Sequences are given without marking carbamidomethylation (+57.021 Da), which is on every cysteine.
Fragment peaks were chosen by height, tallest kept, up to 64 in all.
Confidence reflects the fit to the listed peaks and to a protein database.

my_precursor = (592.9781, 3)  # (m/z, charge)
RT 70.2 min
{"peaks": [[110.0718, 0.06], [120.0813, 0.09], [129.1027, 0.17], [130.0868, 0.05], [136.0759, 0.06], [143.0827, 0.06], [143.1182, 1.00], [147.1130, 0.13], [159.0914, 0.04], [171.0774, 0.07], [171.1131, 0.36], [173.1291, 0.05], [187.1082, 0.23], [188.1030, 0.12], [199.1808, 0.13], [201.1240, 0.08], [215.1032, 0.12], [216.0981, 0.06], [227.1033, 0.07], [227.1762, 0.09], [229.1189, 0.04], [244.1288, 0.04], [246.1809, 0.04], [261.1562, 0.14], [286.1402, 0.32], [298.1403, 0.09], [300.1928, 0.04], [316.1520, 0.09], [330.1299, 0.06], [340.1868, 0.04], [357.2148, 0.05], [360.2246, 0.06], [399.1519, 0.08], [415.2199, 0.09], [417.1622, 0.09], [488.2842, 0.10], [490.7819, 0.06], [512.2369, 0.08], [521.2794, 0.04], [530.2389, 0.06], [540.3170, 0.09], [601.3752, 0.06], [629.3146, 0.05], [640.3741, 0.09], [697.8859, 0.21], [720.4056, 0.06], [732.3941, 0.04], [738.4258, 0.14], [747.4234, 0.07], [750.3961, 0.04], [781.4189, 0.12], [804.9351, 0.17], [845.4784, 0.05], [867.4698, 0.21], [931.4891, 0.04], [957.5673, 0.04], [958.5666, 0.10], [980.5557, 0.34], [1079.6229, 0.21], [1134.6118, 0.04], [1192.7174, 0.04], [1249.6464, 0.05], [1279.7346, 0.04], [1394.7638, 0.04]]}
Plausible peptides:
* NTPELYKEWLQEVK (0.75)
Precursor neutral mass: 1775.912 Da
Peak assignments: y_1-18 (129.1027); y_1-17 (130.0868); immonium Y (136.0759); y_1 (147.1130); immonium W (159.0914); a_2 (188.1030); b_2 (216.0981); y_2 (246.1809); y_3-18 (357.2148); y_12(3+) (521.2794); b_10-17(2+) (629.3146); y_12(2+) (781.4189); y_7 (931.4891)

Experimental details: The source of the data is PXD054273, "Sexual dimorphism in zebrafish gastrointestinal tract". Sampled organism(s): Danio rerio. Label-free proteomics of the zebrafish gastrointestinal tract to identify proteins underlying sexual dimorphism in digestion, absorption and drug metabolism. Recorded for this sample: material: gastrointestinal tract. Peptides were generated by digestion with trypsin. Acquired on Q Exactive HF with HCD.